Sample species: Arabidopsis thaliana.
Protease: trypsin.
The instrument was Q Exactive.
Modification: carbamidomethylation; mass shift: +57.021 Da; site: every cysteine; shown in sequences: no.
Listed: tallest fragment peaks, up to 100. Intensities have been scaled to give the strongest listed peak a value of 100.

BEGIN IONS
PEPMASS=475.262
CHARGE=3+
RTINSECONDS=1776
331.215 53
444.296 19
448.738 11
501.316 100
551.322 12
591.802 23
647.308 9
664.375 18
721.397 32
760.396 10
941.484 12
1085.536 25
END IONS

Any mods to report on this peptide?
No modification to report.

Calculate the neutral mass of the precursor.
From (m/z − 1.00728) × 3 we get 1422.764 Da.

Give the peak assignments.
y3 331.215 | y4 444.296 | y5 501.316 | y6 664.375 | y7 721.397 | y9 941.484 | y11 1085.536 | y12^2 591.802 | b8 760.396

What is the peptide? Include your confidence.
LKPGSGYGYGLGVR, 0.99

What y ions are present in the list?
y3, y4, y5, y6, y7, y9, y11 and y12.

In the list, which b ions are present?
b8.